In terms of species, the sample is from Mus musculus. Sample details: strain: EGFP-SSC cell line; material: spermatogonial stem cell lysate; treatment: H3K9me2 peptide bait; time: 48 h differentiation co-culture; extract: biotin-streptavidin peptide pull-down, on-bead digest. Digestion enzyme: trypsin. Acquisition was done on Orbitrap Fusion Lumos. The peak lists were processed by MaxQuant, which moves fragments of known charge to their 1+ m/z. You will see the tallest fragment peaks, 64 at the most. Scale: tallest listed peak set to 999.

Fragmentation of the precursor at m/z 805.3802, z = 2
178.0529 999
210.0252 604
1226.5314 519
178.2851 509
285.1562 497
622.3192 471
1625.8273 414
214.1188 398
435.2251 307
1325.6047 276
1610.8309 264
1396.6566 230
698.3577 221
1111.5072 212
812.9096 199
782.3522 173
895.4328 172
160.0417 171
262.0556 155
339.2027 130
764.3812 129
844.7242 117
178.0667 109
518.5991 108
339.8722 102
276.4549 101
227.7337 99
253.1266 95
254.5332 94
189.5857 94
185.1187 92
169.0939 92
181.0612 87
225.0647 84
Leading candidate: VNAVDSELC[Carbamidomethyl]PTNYK (almost certain)
Chemical formula: C68H108N18O25S
Monoisotopic mass: 1608.7454 Da
Matched intensity: 35%
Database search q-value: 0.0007
Source protein: Histone-lysine N-methyltransferase EHMT1 (Ehmt1, Q5DW34)
Residues: 1024-1037
Taxon: Mus musculus
Neutral mass: 1608.746 Da
Cleavage: one end was not made by the enzyme
Stretches of unproven order: V1-N2, S6-E7, P10-K14
Annotated peaks: 214.1188 is b2 | 285.1562 is b3 | 622.3192 is y5 | 782.3522 is y6 | 895.4328 is y7 | 1111.5072 is y9 | 1226.5314 is y10 | 1325.6047 is y11 | 1396.6566 is y12